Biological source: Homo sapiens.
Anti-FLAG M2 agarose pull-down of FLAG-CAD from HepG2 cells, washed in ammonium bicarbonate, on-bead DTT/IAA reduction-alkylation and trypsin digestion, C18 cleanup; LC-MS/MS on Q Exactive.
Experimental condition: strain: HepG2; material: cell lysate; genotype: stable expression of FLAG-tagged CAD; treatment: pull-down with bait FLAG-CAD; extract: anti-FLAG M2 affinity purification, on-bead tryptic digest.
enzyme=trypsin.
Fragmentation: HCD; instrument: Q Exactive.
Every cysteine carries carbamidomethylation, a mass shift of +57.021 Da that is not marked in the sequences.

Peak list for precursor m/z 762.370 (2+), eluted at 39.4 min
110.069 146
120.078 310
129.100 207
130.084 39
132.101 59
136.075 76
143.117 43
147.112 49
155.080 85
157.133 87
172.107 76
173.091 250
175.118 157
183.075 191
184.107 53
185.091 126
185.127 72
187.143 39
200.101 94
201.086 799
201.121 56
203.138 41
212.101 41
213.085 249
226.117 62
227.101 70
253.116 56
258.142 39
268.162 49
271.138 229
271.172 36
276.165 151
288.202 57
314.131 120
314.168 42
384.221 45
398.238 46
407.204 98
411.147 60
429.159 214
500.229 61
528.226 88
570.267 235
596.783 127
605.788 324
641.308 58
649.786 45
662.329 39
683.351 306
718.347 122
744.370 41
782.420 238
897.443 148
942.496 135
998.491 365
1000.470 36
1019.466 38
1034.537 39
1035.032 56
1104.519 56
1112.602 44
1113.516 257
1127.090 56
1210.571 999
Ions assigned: {"y1": 175.118, "y2": 276.165, "y3": 407.204, "y4": 570.267, "y5": 683.351, "y6": 782.420, "y7": 897.443, "y8": 998.491, "y9": 1113.516, "y10": 1210.571, "y10^2+": 605.788, "y11^2+": 662.329, "b2": 201.086, "b3": 314.168, "y10-H2O^2+": 596.783, "b2-H2O": 183.075, "a2": 173.091, "internal-AL-CO": 157.133, "internal-PD-CO": 185.091, "internal-AL": 185.127, "internal-PD": 213.085, "internal-PDT": 314.131, "internal-PDTD": 429.159, "internal-PDTDV": 528.226, "internal-PDTDVL": 641.308, "imm(Y)": 136.075}
Shortlist:
* EALPDTDVLYMTR (prob. 99%)
Modifications: none | Calculated mass: 1522.7337 Da | Protein match: Multifunctional protein CAD (CAD, P27708) | Residues: 2134-2146 | Residues the ladder does not order: E1-A2